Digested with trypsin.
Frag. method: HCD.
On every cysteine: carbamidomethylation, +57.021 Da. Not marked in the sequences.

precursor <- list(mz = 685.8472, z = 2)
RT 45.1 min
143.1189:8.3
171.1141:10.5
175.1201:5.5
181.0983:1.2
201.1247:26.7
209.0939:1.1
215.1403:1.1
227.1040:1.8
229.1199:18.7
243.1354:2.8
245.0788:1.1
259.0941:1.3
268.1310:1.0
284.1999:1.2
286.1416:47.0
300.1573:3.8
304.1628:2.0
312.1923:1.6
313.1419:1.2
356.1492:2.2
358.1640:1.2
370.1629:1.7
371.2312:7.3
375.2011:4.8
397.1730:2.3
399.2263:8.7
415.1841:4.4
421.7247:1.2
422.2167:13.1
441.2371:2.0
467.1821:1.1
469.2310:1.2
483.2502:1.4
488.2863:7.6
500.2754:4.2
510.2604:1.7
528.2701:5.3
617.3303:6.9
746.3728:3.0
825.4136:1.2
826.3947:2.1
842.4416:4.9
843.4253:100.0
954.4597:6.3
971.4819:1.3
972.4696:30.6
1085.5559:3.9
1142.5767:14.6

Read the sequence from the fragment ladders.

The 2+ precursor ion, m/z 685.8472, has neutral mass 1369.680 Da.

The y series is read from the C-terminus and starts from water plus a proton (19.018):
y1 175.1201: +156.1023 = R
y2 304.1628: +129.0427 = E
y3 375.2011: +71.0383 = A
y4 488.2863: +113.0852 = L/I
y5 617.3303: +129.0440 = E
y6 746.3728: +129.0425 = perhaps E
y7 843.4253: +97.0525 = P
y8 972.4696: +129.0443 = E
y9 1085.5559: +113.0863 = L/I
y10 1142.5767: +57.0208 = G
From the last y ion up to MH+: 228.11 = tentatively D + L/I, or E + V, or M + P, order unknown

b series, read from the N-terminus, starting from a proton (1.007):
b2 229.1199: +228.1126 = tentatively D + L/I, or E + V, or M + P, order unknown
b3 286.1416: +57.0217 = G
b4 399.2263: +113.0847 = L/I
b5 528.2701: +129.0438 = E

From these steps alone: [gap 228.1126]GLEP[gap 129.0425]ELAER. Each L may be isoleucine.

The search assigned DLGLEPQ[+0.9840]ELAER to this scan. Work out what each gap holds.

228.1126 = DL (calculated 228.111)
129.0425 = Q[+0.9840] (calculated 129.043)
Total: 1369.673 Da calculated, 1369.680 Da from the precursor.

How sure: confident, 99%
Ions assigned: 143.1189 = int LG-CO; 171.1141 = int LG; 175.1201 = y1; 201.1247 = a2; 209.0939 = int EP-H2O; 215.1403 = int LE-CO; 227.1040 = int EP; 229.1199 = b2; 243.1354 = int LE; 259.0941 = int Q[+0.9840]E; 268.1310 = b3-H2O; 284.1999 = int LGL; 286.1416 = b3; 300.1573 = int GLE; 304.1628 = y2; 356.1492 = int EPQ[+0.9840]; 371.2312 = a4; 375.2011 = y3; 399.2263 = b4; 422.2167 = y7++; 469.2310 = int LEPQ[+0.9840]; 488.2863 = y4; 500.2754 = a5; 510.2604 = b5-H2O; 528.2701 = b5; 617.3303 = y5; 746.3728 = y6; 825.4136 = y7-H2O; 826.3947 = y7-NH3; 843.4253 = y7; 954.4597 = y8-H2O; 972.4696 = y8; 1085.5559 = y9; 1142.5767 = y10